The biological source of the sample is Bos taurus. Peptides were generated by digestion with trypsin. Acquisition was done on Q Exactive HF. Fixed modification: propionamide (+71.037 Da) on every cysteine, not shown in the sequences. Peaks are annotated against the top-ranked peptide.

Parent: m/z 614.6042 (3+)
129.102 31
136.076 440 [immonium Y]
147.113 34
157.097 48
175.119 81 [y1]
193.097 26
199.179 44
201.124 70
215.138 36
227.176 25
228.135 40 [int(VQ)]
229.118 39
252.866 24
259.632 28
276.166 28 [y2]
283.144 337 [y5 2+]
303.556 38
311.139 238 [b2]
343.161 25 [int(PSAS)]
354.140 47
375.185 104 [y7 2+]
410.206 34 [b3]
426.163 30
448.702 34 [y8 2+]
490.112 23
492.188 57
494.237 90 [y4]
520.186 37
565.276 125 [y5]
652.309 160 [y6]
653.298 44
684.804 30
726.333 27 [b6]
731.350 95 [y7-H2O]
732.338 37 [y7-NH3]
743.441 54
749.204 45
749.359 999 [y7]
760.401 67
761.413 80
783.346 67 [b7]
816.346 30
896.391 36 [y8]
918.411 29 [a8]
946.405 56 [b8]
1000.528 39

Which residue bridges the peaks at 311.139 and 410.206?
A gap of 99.067 fits valine (V), residue mass 99.068.

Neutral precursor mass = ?
Subtract 1.00728 from the m/z and multiply the result by 3: 1840.791 Da.

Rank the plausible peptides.
YFVQGMGYM(+15.99)PSASMTR [0.99]

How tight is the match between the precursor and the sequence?
With a calculated m/z of 614.6055, the error comes to -2.1 ppm.

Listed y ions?
y1, y2, y4, y5, y6, y7 and y8.

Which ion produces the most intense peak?
m/z 749.359, ion y7, the last 7 residues (PSASMTR), charge 1+.

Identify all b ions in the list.
b2, b3, b6, b7 and b8.